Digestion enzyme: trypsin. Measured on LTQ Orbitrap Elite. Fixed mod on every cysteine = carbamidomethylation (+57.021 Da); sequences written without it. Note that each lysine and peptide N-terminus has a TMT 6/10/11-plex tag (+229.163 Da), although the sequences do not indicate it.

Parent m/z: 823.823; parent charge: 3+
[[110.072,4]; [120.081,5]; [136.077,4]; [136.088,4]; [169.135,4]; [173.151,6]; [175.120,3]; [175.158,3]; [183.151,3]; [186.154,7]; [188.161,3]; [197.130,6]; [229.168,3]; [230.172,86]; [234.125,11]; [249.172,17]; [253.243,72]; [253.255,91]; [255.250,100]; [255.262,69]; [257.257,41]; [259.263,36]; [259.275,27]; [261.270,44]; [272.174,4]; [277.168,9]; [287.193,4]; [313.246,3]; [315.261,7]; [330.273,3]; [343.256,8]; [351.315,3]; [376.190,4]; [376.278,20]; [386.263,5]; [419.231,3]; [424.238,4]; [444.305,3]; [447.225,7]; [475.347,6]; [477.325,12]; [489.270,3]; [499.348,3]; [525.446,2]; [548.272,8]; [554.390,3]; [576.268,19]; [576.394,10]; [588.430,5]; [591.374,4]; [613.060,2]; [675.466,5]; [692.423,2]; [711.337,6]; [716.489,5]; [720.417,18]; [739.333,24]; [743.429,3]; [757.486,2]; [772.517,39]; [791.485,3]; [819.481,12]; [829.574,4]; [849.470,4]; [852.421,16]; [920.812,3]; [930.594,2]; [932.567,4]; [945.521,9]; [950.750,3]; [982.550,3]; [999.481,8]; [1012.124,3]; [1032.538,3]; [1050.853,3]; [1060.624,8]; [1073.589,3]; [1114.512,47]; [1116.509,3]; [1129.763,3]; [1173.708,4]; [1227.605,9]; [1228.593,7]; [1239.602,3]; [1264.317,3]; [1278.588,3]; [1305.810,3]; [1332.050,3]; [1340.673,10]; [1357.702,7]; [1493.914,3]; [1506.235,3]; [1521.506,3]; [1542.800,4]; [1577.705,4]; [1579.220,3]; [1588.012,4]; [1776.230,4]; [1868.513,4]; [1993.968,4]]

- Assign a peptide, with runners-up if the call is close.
  1. GCEYLFDLLKPVVTK, confident

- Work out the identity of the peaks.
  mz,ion
376.278,y1
477.325,y2
576.394,y3
675.466,y4
772.517,y5
1012.124,y13^2
287.193,b1
447.225,b2
576.268,b3
739.333,b4
852.421,b5
999.481,b6
1114.512,b7
1227.605,b8
1340.673,b9
849.470,b10^2
419.231,a2
548.272,a3
711.337,a4
376.190,int LFD
489.270,int LFDL
554.390,int KPV
120.081,immonium F
136.077,immonium Y
230.172,tag ion
Probably mixed in: LTFEVLQIVK/2 at m/z 824.53, with b2 444.305, y2 475.347, y3 588.430, b3 591.374, y4 716.489, b4 720.417, b5 819.481, y5 829.574, b6 932.567, b7 1060.624, b8 1173.708, y9 1305.810